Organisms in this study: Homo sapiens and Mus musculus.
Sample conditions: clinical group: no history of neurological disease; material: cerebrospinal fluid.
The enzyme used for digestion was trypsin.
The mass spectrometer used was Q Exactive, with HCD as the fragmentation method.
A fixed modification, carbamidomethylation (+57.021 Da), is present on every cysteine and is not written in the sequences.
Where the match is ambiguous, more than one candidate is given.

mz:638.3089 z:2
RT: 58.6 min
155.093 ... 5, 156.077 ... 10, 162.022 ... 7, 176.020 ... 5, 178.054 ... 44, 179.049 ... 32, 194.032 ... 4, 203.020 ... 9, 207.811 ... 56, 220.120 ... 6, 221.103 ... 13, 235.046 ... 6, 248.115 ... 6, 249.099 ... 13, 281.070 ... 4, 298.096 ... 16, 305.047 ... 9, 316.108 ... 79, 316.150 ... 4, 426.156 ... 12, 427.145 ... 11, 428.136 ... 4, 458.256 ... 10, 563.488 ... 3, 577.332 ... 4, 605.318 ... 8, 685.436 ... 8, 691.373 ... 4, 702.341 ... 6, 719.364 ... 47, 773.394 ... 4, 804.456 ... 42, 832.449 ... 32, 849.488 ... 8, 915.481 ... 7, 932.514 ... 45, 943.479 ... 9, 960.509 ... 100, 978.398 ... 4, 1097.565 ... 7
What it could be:
#1 RLGMFNIQHC (confident, 99%)
Modifications: only the fixed ones
Molecular formula: C54H86N18O14S2
Theoretical neutral mass: 1274.6012 Da
Precursor error: +1.6 ppm
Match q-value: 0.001
Protein: Alpha-1-antitrypsin (SERPINA1, P01009)
Position in protein: 247-256
Protein's organism: Homo sapiens
Peptide ends: one end was not made by the enzyme
Marked peaks: 179.049: y1, 298.096: y2-H2O, 316.108: y2, 426.156: y3-H2O, 458.256: b4, 577.332: a5, 605.318: b5, 691.373: a6, 702.341: b6-NH3, 719.364: b6, 804.456: a7, 832.449: b7, 932.514: a8, 943.479: b8-NH3, 960.509: b8, 1097.565: b9